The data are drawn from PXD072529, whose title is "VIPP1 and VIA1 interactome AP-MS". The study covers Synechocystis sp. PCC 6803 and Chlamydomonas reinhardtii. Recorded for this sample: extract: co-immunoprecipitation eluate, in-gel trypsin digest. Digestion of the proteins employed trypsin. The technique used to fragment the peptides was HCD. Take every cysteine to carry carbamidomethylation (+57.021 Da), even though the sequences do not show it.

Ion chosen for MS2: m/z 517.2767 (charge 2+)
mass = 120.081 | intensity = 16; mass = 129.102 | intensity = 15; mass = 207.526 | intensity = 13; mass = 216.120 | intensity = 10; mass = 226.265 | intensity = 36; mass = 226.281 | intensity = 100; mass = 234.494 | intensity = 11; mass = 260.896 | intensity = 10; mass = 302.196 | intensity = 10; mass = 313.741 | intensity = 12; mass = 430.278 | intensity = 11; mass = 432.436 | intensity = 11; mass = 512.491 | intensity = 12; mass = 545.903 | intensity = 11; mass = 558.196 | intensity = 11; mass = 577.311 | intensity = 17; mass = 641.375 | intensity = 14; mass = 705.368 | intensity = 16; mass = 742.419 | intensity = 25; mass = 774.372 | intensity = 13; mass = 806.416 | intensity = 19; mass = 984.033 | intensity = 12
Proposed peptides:
- AGVTQM(ox)ALAR: good, 90%
Modified residues: oxidation on M6; Chemical formula: C42H76N14O14S; Calculated monoisotopic mass: 1032.5386 Da; Mass error: +0.2 ppm; Cleavages seen: 4 of 9; From protein: Uncharacterized protein (CHLRE_05g240850v5, A8J841); Measured neutral mass: 1032.539 Da; Stretches of unproven order: A1-V3, A7-R10
What each peak is: y4 = 430.278, y5 = 577.311, y6-CH4SO = 641.375, y6 = 705.368, y7-CH4SO = 742.419, y7 = 806.416